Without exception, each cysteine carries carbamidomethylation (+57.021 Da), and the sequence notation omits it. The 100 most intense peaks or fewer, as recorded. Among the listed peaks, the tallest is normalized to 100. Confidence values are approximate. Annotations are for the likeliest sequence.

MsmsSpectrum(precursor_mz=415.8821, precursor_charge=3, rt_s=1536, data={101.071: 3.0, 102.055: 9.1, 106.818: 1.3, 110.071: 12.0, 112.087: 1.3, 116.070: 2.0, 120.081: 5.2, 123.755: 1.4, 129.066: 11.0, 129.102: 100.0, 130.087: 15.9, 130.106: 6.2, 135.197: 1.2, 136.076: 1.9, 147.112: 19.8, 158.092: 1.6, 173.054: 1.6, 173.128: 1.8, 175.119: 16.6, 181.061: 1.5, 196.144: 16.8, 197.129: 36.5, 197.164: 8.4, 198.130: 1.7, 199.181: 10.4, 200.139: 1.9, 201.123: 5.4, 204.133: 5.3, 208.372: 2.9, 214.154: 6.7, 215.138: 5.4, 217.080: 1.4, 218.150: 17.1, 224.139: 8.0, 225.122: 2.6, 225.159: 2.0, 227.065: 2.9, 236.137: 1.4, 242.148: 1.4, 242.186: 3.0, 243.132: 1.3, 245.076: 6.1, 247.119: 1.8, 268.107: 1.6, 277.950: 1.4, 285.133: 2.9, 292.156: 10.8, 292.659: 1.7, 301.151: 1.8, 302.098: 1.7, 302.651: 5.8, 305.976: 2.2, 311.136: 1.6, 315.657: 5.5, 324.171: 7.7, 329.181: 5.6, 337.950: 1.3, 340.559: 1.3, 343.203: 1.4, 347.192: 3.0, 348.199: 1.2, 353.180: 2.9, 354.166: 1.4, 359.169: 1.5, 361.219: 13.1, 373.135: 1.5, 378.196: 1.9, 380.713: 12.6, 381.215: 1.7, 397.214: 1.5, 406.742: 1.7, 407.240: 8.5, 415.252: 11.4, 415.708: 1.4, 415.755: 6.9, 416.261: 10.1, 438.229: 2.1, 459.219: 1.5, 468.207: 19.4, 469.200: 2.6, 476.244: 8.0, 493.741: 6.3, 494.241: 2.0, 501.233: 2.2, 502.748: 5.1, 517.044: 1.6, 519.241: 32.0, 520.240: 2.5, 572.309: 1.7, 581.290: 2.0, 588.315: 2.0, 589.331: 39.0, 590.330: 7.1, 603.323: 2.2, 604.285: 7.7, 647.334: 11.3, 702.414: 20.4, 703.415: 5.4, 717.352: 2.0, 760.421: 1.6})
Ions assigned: {"129.102": "y1-H2O", "519.241": "y5", "147.112": "y1", "468.207": "b4-H2O", "218.150": "y2", "130.087": "y1-NH3", "380.713": "y7++", "647.334": "y6", "102.055": "imm(E)", "224.139": "b2-H2O", "324.171": "y6++", "214.154": "a2", "493.741": "y9-H2O++", "130.106": "y1-H2O M+1", "329.181": "y3-H2O", "315.657": "y6-NH3++", "201.123": "y2-NH3", "502.748": "y9++", "101.071": "a1", "347.192": "y3", "353.180": "b3-H2O", "225.122": "b2-NH3", "520.240": "y5 M+1", "501.233": "y5-H2O", "438.229": "y8++", "494.241": "y9-H2O++ M+1", "581.290": "b5-H2O", "200.139": "y2-H2O", "301.151": "KGD internal", "381.215": "y7++ M+1", "302.098": "GDE internal", "760.421": "y7", "373.135": "GDEA internal", "354.166": "b3-NH3", "242.148": "b2"}
Suggested sequence: QIEDLKGDEAK, probability 0.99
Modified residues: none
Elemental formula: C52H88N14O21
Calculated mass: 1244.6248 Da
Explained intensity: 48%
Backbone bonds with an ion: 8 of 10
Taxon: Homo sapiens

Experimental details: Species: Homo sapiens. Conditions of this sample: run type: fraction series; material: kidney cortex biopsy, pooled; fraction: gel slice 06. Proteolysis was carried out with trypsin. Instrument | Q Exactive HF.